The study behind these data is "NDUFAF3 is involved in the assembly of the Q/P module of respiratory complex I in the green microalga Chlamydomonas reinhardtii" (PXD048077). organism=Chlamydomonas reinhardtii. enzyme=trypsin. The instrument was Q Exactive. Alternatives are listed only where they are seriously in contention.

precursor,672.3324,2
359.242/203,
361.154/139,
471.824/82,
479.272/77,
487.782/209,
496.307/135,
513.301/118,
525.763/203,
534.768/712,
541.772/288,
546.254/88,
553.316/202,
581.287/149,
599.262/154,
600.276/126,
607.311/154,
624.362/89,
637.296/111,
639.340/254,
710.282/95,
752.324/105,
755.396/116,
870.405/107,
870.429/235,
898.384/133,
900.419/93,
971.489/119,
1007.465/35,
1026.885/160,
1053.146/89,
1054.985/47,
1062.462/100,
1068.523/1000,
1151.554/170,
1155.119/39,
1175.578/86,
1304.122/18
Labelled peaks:
359.242 y3
496.307 y4
553.316 y5
624.362 y6
755.396 y7
870.429 y8
971.489 y9
1068.523 y10
534.768 y10(2+)
479.272 y4-NH3
525.763 y10-H2O(2+)
Possible peptides:
1. FQPTDMAGHALR	99%
Formula: C58H90N18O17S; Theoretical neutral mass: 1342.6452 Da; Error: +3.8 ppm; Intensity explained: 50%; Backbone bonds with an ion: 8 of 11; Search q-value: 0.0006; Organism: Chlamydomonas reinhardtii; Neutral mass: 1342.650 Da